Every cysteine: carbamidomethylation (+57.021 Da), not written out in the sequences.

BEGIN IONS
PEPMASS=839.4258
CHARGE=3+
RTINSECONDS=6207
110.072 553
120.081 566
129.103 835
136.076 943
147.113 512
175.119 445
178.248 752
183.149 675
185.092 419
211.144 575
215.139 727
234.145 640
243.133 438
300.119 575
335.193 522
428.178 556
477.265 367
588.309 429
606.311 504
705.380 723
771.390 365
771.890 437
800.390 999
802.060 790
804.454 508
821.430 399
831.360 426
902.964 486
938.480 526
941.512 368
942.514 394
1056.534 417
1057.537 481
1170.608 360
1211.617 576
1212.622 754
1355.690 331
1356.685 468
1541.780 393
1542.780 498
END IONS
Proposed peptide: LPSDQTAYVSVDALN(deam)HVVEAATSK
Estimated probability: 98%
Precursor mass error: +4.5 ppm; Intensity explained: 60%; Backbone bonds with an ion: 12 of 23; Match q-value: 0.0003; Measured neutral mass: 2515.256 Da
Assignments: 110.07 immonium H; 129.10 y1-H2O; 136.08 immonium Y; 147.11 y1; 183.15 a2; 185.09 internal PS; 211.14 b2; 234.15 y2; 300.12 internal PSD; 335.19 y3; 428.18 internal PSDQ; 477.27 y5; 606.31 y6; 705.38 y7; 771.39 y15²⁺; 771.89 y15²⁺+i; 804.45 y8; 941.51 y9; 942.51 y9+i; 1056.53 y10; 1057.54 y10+i; 1355.69 y13; 1356.69 y13+i; 1541.78 y15; 1542.78 y15+i

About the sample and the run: The sample originates from Moorella thermoacetica ATCC 39073. Experimental condition: strain: ATCC 39073. Protein cleavage by trypsin. Fragmentation was carried out by HCD, with Orbitrap Fusion Lumos as the instrument.